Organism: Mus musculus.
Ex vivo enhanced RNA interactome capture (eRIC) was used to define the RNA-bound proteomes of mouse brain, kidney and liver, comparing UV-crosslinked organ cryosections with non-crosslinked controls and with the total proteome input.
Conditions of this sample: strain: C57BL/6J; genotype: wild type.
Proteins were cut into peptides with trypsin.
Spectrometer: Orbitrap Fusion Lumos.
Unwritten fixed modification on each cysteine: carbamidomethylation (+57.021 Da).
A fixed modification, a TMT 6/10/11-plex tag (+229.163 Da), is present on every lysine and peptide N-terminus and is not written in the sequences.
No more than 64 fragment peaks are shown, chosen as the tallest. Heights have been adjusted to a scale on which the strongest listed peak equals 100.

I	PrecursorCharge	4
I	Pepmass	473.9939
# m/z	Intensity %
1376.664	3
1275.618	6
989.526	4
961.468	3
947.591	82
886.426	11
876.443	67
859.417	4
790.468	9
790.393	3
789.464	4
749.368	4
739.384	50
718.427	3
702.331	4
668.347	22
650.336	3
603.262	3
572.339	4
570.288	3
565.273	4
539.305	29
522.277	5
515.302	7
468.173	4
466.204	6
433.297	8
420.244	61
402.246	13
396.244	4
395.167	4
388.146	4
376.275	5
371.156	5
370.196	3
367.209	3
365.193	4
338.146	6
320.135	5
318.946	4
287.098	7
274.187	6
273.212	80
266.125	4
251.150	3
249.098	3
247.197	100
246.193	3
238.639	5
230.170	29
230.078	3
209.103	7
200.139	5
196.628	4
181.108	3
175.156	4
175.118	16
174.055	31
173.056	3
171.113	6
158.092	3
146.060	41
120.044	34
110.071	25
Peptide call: W(+3.99)PTGDNIHAEHQVR - 90%
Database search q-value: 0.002; Taxon: Mus musculus
Labelled peaks: 110.07 immonium H; 158.09 y1-17; 175.12 y1; 230.17 intact tag; 274.19 y2; 287.10 GDN internal; 320.14 HAE-18 internal; 338.15 HAE internal; 365.19 NIH internal; 370.20 y6^2+; 371.16 PTGD internal; 388.15 TGDN internal; 395.17 EHQ internal; 402.25 y3; 420.24 b1; 466.20 AEHQ internal; 522.28 y4-17; 539.31 y4; 650.34 y5-18; 668.35 y5; 739.38 y6; 790.39 b5; 859.42 y7-17; 876.44 y7; 886.43 b6-18; 989.53 y8; 1275.62 y11; 1376.66 y12